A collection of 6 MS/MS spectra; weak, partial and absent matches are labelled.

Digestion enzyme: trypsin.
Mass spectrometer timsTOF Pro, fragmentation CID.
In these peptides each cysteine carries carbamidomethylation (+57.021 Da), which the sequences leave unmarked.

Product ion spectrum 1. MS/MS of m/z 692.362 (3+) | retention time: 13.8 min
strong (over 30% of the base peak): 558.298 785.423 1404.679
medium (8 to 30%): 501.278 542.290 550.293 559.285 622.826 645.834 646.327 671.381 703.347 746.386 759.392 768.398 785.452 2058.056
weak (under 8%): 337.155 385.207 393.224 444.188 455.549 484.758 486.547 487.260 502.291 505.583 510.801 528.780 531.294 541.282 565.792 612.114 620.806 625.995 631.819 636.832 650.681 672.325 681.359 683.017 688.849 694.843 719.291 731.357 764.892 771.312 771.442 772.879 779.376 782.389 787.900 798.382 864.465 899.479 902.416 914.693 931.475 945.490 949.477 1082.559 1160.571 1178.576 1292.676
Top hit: ANM(ox)PDKIIS(fo)LYNIGPAASR (outside chance, 25%); else ANMP(ox)DKIIS(fo)LYNIGPAASR (outside chance, 5%); else another sequence or form (favoured, 70%)
Peak assignments (first sequence): 337.155 [b6²⁺]; 393.224 [y8²⁺]; 501.278 [y5]; 531.294 [y10²⁺]; 541.282 [y6-NH3]; 558.298 [y6]; 636.832 [y12-NH3²⁺]; 645.834 [b11²⁺]; 671.381 [y7]; 759.392 [b13²⁺]; 768.398 [y8-NH3]; 779.376 [b14-NH3²⁺]; 785.423 [y8]; 787.900 [b14²⁺]; 899.479 [b8]; 931.475 [y9-NH3]; 945.490 [y17²⁺]; 1404.679 [b12]

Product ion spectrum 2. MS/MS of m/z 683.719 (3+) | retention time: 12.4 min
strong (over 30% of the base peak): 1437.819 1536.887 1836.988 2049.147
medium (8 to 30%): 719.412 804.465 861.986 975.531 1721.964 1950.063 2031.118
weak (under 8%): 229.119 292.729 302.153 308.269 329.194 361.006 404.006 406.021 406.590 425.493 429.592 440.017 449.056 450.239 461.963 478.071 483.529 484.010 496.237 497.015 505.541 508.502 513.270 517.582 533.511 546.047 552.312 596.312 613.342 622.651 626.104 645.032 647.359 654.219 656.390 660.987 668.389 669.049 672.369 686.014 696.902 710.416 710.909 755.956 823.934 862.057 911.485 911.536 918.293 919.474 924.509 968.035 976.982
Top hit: VLDNAVT(fo)QIRPLQQQGIK (outside chance, 35%); else another sequence or form (favoured, 65%)
Peak assignments: 229.119 [int(LD)]; 496.237 [b5-NH3]; 513.270 [b5]; 710.416 [y12-H2O²⁺]; 719.412 [y12²⁺]; 804.465 [y14²⁺]; 911.536 [y8]; 975.531 [y17²⁺]; 1437.819 [y12]; 1536.887 [y13]; 1721.964 [y15]; 1836.988 [y16]; 1950.063 [y17]; 2049.147 [precursor]

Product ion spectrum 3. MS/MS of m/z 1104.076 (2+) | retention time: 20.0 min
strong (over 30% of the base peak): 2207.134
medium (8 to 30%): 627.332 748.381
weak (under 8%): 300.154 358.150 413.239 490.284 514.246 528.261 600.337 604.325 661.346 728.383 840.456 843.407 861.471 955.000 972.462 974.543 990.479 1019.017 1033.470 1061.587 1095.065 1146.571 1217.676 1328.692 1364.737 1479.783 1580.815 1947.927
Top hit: GLEIDVTDFK(fo)SLLSGNTELK (probable, 90%)
Molecular formula: C97H159N23O35
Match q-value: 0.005
Order not fixed by the main ion series: G1-L2, T17-E18, L19-K20
Peak assignments: 300.154 [b3]; 413.239 [b4]; 490.284 [y4]; 528.261 [b5]; 600.337 [y11-H2O²⁺]; 604.325 [y5]; 627.332 [b6]; 661.346 [y6]; 728.383 [b7]; 748.381 [y7]; 840.456 [y15²⁺]; 843.407 [b8]; 861.471 [y8]; 972.462 [b9-H2O]; 974.543 [y9]; 990.479 [b9]; 1019.017 [y18²⁺]; 1061.587 [y10]; 1095.065 [precursor-H2O²⁺]; 1146.571 [b10]; 1217.676 [y11]; 1328.692 [b12-H2O]; 1364.737 [y12]; 1479.783 [y13]; 1580.815 [y14]; 1947.927 [b18]; 2207.134 [precursor]

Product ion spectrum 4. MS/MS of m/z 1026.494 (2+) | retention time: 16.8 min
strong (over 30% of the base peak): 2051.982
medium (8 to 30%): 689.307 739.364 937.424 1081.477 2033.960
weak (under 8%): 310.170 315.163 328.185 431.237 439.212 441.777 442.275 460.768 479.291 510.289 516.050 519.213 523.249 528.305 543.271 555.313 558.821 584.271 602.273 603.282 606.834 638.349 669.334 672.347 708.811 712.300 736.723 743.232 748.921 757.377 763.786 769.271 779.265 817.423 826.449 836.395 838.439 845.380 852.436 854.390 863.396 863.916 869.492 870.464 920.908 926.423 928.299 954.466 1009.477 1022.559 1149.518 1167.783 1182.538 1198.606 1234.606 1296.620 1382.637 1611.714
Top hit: IDVLNN(deam)SLTGSTFSYEYK (probable, 85%); else IDVLN(deam)NSLTGSTFSYEYK (outside chance, 15%)
Molecular formula: C92H138N20O33
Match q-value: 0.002
Order not fixed by the main ion series: I1-V3, G10-S11, E16-K18
Peak assignments (first sequence): 328.185 [b3]; 439.212 [y3]; 555.313 [b5]; 584.271 [y4-H2O]; 602.273 [y4]; 689.307 [y5]; 739.364 [b7-H2O]; 757.377 [b7]; 836.395 [y6]; 852.436 [b8-H2O]; 854.390 [y15-NH3²⁺]; 870.464 [b8]; 937.424 [y7]; 954.466 [b9-NH3]; 1081.477 [y9]; 1182.538 [y10]; 1198.606 [b12-H2O]; 1382.637 [y12]; 1611.714 [y14]; 2051.982 [precursor]

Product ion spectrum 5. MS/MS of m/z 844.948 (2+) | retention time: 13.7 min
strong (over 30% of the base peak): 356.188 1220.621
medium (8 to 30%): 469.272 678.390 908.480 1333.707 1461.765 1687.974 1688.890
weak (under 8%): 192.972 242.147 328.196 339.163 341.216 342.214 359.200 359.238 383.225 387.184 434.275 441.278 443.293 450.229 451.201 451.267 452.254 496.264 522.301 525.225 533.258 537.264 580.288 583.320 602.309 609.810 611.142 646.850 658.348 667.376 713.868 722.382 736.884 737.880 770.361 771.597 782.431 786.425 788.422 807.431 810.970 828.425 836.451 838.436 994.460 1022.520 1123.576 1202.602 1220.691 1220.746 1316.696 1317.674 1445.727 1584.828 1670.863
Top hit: NIQLPTNTEK(fo)AYLR (probable, 90%)
Molecular formula: C74H121N21O24
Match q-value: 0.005
Order not fixed by the main ion series: N1-I2, Y12-R14
Peak assignments: 242.147 [int(IQ)]; 328.196 [a3]; 339.163 [b3-NH3]; 356.188 [b3]; 387.184 [int(TEK(fo))]; 441.278 [a4]; 451.267 [y3]; 452.254 [b4-NH3]; 469.272 [b4]; 522.301 [y4]; 658.348 [y11-H2O²⁺]; 667.376 [b6]; 678.390 [y5]; 722.382 [y12-H2O²⁺]; 807.431 [y6]; 908.480 [y7]; 1022.520 [y8]; 1123.576 [y9]; 1202.602 [y10-H2O]; 1220.621 [y10]; 1333.707 [y11]; 1461.765 [y12]; 1688.890 [precursor]

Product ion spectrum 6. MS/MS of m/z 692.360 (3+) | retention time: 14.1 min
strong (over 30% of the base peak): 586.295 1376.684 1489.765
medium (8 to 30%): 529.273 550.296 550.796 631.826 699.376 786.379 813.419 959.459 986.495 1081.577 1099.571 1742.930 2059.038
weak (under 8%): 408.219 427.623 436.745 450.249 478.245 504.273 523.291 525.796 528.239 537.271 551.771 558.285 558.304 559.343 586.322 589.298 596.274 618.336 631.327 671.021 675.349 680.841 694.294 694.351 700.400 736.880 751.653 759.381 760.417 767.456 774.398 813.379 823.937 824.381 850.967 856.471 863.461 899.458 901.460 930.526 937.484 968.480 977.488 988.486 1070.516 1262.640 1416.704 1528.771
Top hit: ANM(ox)PDKIISLYNIGPAAS(fo)R (favoured, 80%); else another sequence or form (outside chance, 20%)
Peak assignments: 529.273 [y5]; 550.296 [b10²⁺]; 550.796 [b10²⁺ M+1]; 586.295 [y6]; 631.826 [b11²⁺]; 671.021 [precursor-CH4SO³⁺]; 699.376 [y7]; 736.880 [b13-NH3²⁺]; 786.379 [b7]; 813.419 [y8]; 863.461 [y16-NH3²⁺]; 899.458 [b8]; 959.459 [y9-NH3]; 968.480 [b9-H2O]; 986.495 [b9]; 1081.577 [b10-H2O]; 1099.571 [b10]; 1262.640 [b11]; 1376.684 [b12]; 1489.765 [b13]; 1528.771 [b14-H2O]; 1742.930 [y16]